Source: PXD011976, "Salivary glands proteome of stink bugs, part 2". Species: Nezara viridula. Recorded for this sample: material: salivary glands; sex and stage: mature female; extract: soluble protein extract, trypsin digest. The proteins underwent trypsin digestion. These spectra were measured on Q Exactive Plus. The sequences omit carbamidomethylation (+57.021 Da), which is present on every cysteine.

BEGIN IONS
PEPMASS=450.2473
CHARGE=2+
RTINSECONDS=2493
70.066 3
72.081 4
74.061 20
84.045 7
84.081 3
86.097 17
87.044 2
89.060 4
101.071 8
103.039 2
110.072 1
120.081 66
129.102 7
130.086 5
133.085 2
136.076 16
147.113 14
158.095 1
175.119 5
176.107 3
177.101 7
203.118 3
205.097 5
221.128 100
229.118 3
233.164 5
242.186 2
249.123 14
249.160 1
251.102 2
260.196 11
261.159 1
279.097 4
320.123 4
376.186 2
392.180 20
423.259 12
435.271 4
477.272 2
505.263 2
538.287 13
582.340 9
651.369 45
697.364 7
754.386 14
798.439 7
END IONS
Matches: {"TFLDYLK": "very high"}
Explained intensity: 80%
Cleavages seen: 6 of 6
Precursor neutral mass: 898.480 Da
Residues whose order the peaks leave open: none
Peak labels: a1+ 74.061 | imm. K-NH3 84.081 | imm. L/I 86.097 | imm. F 120.081 | y1-H2O+ 129.102 | y1-NH3+ 130.086 | imm. Y 136.076 | y1+ 147.113 | a2+ 221.128 | int LD 229.118 | int FL-CO 233.164 | y2-H2O+ 242.186 | b2+ 249.123 | int DY-CO 251.102 | y2+ 260.196 | int FL 261.159 | int DY 279.097 | int FLD 376.186 | int LDY 392.180 | y3+ 423.259 | int LDYL 505.263 | y4+ 538.287 | y5+ 651.369 | y6+ 798.439
Looks chimeric with: FGDFFIR (2+, m/z 451.23): y1+ 175.119 | b2+ 205.097 | b3+ 320.123 | y3+ 435.271 | y4+ 582.340 | y5+ 697.364 | y6+ 754.386